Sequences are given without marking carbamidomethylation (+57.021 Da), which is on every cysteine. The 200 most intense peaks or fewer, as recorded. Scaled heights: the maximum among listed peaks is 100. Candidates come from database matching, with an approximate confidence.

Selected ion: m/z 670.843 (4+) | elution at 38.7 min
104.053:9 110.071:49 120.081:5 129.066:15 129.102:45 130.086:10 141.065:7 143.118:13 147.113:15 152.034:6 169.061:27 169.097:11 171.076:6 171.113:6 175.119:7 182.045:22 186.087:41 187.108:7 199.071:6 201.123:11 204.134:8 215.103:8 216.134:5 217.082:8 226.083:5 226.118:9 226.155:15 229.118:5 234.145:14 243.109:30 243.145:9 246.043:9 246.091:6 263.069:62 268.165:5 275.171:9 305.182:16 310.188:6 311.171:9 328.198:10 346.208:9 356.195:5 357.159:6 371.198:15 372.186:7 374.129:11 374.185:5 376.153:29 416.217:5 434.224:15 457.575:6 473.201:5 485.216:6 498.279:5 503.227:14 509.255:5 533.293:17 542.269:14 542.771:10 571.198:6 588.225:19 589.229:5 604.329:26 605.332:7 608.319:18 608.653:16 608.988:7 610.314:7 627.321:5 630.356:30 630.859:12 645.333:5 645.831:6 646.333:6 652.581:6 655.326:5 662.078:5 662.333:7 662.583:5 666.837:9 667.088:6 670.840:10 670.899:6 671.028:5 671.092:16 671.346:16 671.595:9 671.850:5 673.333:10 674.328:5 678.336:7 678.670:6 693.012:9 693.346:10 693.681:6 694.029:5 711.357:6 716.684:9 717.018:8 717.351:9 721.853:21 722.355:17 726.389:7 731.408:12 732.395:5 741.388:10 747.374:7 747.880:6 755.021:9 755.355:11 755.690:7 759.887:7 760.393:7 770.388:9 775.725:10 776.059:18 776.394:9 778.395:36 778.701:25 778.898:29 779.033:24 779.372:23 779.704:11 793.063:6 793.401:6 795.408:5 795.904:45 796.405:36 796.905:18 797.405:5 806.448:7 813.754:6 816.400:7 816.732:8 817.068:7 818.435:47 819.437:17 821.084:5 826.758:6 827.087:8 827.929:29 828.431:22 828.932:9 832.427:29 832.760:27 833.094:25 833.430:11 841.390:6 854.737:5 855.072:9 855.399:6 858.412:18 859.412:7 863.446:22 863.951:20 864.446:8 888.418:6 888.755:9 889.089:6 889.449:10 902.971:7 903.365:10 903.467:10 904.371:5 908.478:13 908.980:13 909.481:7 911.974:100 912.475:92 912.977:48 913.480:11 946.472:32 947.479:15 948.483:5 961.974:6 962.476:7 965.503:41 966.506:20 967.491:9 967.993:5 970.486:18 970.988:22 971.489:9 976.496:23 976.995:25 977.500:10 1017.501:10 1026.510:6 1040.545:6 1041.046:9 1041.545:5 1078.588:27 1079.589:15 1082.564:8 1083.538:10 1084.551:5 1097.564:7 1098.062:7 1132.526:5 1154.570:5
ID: GQGIMNKEPAVIGRPDFEHAVEASK
Probability: 0.99
Modified residues: none; Chemical formula: C116H186N34O37S; Theoretical neutral mass: 2679.3439 Da; Intensity explained: 53%; Bonds covered: 21 of 24; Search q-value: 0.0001; Precursor neutral mass: 2679.343 Da
Fragment matches:
104.05  Imm-M
110.07  Imm-H
120.08  Imm-F
129.10  y1-H2O
130.09  y1-NH3
143.12  internal GI-CO
147.11  y1
169.06  b2-NH3
169.10  internal PA
171.11  internal GI
186.09  b2
201.12  internal VE-CO
216.13  y2-H2O
226.08  b3-NH3
229.12  internal VE
234.15  y2
243.11  b3
243.15  internal NK
246.09  internal MN
268.17  internal PAV
305.18  y3
328.20  a4
356.20  b4
371.20  y7(2+)
372.19  internal NKE
374.19  internal MNK
416.22  y4-H2O
434.22  y4
485.22  internal FEHA
503.23  internal MNKE
509.26  y9(2+)
533.29  y5
604.33  y6
605.33  y6+i
608.32  y17(3+)
608.65  y17(3+)+i
608.99  y17(3+)+2i
610.31  y22(4+)
670.84  precursor(4+)
671.09  precursor(4+)+i
671.35  precursor(4+)+2i
671.60  precursor(4+)+3i
693.01  b19(3+)
693.35  b19(3+)+i
693.68  b19(3+)+2i
694.03  y19(3+)
711.36  b7-H2O
721.85  y13(2+)
722.36  y13(2+)+i
726.39  b14(2+)
741.39  y7
775.73  y21(3+)
776.06  y21(3+)+i
776.39  y21(3+)+2i
778.40  y14(2+)
778.90  y14(2+)+i
816.40  b23(3+)
816.73  b23(3+)+i
817.07  b23(3+)+2i
827.93  y15(2+)
828.43  y15(2+)+i
828.93  y15(2+)+2i
832.43  b16(2+)
841.39  b8-NH3
858.41  b8
859.41  b8+i
863.45  y16(2+)
863.95  y16(2+)+i
864.45  y16(2+)+2i
902.97  y17-H2O(2+)
903.47  y17-NH3(2+)
911.97  y17(2+)
912.48  y17(2+)+i
912.98  y17(2+)+2i
913.48  y17(2+)+3i
961.97  b18-NH3(2+)
962.48  b18-NH3(2+)+i
967.49  y18-H2O(2+)
967.99  y18-H2O(2+)+i
970.49  b18(2+)
970.99  b18(2+)+i
971.49  b18(2+)+2i
976.50  y18(2+)
977.00  y18(2+)+i
977.50  y18(2+)+2i
1017.50  y9
1026.51  b10
1040.55  y19(2+)
1041.05  y19(2+)+i
1041.55  y19(2+)+2i
1097.56  y20(2+)
1098.06  y20(2+)+i
1132.53  y10
1154.57  y21-NH3(2+)

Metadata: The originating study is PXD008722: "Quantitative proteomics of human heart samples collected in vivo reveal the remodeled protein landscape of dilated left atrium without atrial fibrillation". The analysed material came from Homo sapiens. The sample: material: right atrium biopsy; clinical group: mitral valve regurgitation; fraction: 12. Cleaved with trypsin. Instrument and fragmentation method: Q Exactive, HCD.